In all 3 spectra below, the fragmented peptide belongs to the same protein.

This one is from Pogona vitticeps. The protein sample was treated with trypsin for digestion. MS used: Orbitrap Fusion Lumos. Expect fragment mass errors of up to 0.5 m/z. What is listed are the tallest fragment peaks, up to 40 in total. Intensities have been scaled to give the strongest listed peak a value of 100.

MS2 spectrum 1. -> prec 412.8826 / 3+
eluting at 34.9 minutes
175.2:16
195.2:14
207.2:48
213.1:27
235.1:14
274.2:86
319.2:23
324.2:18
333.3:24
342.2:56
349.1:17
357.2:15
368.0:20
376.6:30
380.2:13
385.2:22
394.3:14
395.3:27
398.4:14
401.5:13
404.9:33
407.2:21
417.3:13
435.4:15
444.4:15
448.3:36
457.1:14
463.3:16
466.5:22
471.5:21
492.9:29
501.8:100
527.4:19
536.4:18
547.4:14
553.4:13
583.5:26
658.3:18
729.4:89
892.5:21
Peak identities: y1 at 175.2, y2 at 274.2, y3++ at 195.2, y5 at 547.4, y8++ at 466.5, y9++ at 501.8, y10++ at 583.5, b2 at 235.1, y9-H2O++ at 492.9, a2 at 207.2, precursor-H2O+++ at 407.2
Assignment: AYAVERTGDVR
Confidence: 99%

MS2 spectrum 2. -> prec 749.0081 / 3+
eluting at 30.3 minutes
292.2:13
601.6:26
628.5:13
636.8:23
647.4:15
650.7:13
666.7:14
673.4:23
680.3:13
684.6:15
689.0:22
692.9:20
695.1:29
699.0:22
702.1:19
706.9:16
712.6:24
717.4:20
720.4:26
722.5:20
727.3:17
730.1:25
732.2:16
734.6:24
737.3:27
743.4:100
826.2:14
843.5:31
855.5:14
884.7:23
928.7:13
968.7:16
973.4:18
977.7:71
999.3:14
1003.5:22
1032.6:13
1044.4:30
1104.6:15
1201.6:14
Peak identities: y5 at 673.4, y7 at 843.5, y8 at 1003.5, y9 at 1104.6, y10 at 1201.6, y10++ at 601.6, y11++ at 636.8, y15++ at 884.7, y17++ at 977.7, b2 at 292.2, b6 at 743.4, b8 at 973.4, b9 at 1044.4, b12++ at 702.1, b17++ at 999.3, b17+++ at 666.7, y18-H2O++ at 1032.6, b12-H2O++ at 692.9
Assignment: YQGEHKDDAPTC(cam)GIC(cam)HKTK
Confidence: 99%

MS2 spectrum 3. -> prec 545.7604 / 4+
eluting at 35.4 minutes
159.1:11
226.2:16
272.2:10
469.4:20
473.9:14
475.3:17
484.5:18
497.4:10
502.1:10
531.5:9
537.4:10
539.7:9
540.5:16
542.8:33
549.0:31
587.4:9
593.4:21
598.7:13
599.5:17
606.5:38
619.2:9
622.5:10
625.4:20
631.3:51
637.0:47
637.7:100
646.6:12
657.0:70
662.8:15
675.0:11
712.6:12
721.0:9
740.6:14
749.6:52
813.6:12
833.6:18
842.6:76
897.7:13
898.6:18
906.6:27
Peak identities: y7++ at 484.5, y8++ at 549.0, y9++ at 606.5, y10++ at 657.0, y11++ at 721.0, y12++ at 749.6, y14++ at 842.6, y15++ at 906.6, y16+++ at 637.0, y17+++ at 675.0, b2 at 159.1, b3 at 272.2, b5 at 497.4, b11++ at 542.8
Assignment: SALPQGEGQTDESEYKERR
Confidence: 99%

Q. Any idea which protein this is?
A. Regulating synaptic membrane exocytosis protein 1 isoform X1 (RIMS1, A0ABM5GDQ8).